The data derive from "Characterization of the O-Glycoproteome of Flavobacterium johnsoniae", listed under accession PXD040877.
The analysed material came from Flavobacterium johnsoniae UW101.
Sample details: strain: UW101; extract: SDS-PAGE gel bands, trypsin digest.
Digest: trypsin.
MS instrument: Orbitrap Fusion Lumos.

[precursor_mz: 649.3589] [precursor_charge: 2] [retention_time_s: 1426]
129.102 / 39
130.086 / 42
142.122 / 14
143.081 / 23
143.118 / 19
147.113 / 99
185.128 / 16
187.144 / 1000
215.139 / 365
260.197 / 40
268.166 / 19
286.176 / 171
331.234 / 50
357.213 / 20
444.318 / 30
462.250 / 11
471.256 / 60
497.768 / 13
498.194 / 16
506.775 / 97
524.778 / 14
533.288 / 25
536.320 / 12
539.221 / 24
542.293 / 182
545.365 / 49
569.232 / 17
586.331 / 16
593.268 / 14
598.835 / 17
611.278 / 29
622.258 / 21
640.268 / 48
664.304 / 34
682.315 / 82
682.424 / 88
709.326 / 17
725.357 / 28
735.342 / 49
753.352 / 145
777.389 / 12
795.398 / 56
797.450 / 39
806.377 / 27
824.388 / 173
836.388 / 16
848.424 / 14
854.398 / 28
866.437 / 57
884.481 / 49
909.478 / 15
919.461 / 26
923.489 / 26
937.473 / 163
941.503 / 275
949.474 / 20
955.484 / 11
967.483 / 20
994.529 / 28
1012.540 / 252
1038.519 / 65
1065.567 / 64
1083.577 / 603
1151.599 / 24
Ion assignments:
187.144  a2
1083.577  y11
215.139  b2
941.503  y9
1012.540  y10
542.293  y11 2+
286.176  b3
753.352  b8
147.113  y1
506.775  y10 2+
682.424  y6
1038.519  b11
1065.567  y11-H2O
471.256  y9 2+
331.234  y3
545.365  y5
884.481  y8
735.342  b8-H2O
130.086  y1-NH3
260.197  y2
129.102  y1-H2O
797.450  y7
444.318  y4
725.357  a8
994.529  y10-H2O
854.398  b9
923.489  y9-H2O
533.288  y11-H2O 2+
1151.599  b12
143.081  internal-AA
949.474  b10-H2O
357.213  b4
967.483  b10
268.166  b3-H2O
598.835  y12 2+
185.128  internal-IA
836.388  b9-H2O
497.768  y10-H2O 2+
462.250  y9-H2O 2+
Assignment: TIAAGSDHTIAIK
Match probability: 99%
PTMs: none
Molecular formula: C56H96N16O19
Matched intensity: 82%
Cleavages seen: 12 of 12
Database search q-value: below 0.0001
Protein match: Regulator of chromosome condensation, RCC1 (Fjoh_1189, A5FKP6)
Protein's organism: Flavobacterium johnsoniae
Observed mass: 1296.703 Da
Residues whose order the peaks leave open: none